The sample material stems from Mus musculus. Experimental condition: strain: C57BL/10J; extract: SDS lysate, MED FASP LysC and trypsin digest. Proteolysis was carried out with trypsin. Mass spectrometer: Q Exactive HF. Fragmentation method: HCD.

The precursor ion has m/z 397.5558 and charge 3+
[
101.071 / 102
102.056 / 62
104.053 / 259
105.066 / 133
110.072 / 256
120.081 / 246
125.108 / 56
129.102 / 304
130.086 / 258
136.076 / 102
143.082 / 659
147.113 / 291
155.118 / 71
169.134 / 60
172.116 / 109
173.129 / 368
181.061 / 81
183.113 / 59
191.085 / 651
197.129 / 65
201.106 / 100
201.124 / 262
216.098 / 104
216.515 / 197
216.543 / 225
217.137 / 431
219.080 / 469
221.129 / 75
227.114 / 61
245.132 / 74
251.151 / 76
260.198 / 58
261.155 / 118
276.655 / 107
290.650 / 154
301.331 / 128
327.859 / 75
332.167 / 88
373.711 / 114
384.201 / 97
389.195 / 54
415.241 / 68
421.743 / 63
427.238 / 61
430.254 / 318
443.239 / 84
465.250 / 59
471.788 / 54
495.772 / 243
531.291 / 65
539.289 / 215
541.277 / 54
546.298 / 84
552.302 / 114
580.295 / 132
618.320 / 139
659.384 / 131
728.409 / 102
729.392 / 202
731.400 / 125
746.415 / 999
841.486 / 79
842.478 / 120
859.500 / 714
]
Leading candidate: LSMLSIRENK
Confidence: 99%
PTMs: none
Formula: C50H91N15O16S
Calculated monoisotopic mass: 1189.6489 Da
Intensity explained: 62%
Observed mass: 1189.646 Da
Residues the ladder does not order: R7-E8
Ions assigned: 746.42: y_6+; 859.50: y_7+; 191.09: internal SM-CO; 219.08: internal SM; 217.14: internal ML-CO; 173.13: a_2+; 430.25: y_7++; 129.10: y_1-H2O+; 147.11: y_1+; 201.12: b_2+; 104.05: immonium M; 130.09: y_1-NH3+; 495.77: y_8++; 539.29: y_9++; 729.39: y_6-NH3+; 659.38: y_5+; 842.48: y_7-NH3+; 261.16: y_2+; 373.71: y_6++; 728.41: y_6-H2O+; 332.17: b_3+; 546.30: y_4+; 841.49: y_7-H2O+; 245.13: internal ML; 421.74: y_7-NH3++; 102.06: immonium E; 427.24: b_4-H2O+; 183.11: b_2-H2O+